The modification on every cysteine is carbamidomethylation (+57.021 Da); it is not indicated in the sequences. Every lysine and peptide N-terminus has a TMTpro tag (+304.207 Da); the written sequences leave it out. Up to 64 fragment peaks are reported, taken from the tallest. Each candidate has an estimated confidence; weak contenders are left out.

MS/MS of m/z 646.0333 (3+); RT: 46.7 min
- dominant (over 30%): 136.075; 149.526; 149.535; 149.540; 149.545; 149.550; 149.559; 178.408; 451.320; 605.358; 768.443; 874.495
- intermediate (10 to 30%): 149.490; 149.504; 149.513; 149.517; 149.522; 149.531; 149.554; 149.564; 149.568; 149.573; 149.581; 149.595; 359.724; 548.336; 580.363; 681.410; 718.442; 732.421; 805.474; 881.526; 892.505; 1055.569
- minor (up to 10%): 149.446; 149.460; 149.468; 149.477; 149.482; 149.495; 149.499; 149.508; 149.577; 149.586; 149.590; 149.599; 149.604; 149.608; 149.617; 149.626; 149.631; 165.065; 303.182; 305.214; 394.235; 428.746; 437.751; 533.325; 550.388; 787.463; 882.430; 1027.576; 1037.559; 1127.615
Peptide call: SGVGLSSYLSTEK (99%)
Modified residues: only the fixed ones | Calculated monoisotopic mass: 1935.0810 Da | Matched intensity: 32% | Bond coverage: 10 of 12 | Organism: Homo sapiens | Measured neutral mass: 1935.078 Da
Fragment annotation: 451.320 is y1 +K, 580.363 is y2 +E, 681.410 is y3 +T, 768.443 is y4 +S, 881.526 is y5 +L, 548.336 is b3 +SGV, 605.358 is b4 +G, 718.442 is b5 +L, 805.474 is b6 +S, 892.505 is b7 +S, 1055.569 is b8 +Y, 787.463 is b6-H2O, 874.495 is b7-H2O, 1037.559 is b8-H2O, 1027.576 is a8, 136.075 is imm Y, 305.214 is whole tag

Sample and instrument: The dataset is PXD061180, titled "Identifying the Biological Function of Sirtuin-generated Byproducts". The sample is from Homo sapiens. Proteolysis was carried out with trypsin. Run on Orbitrap Fusion Lumos, fragmented with HCD.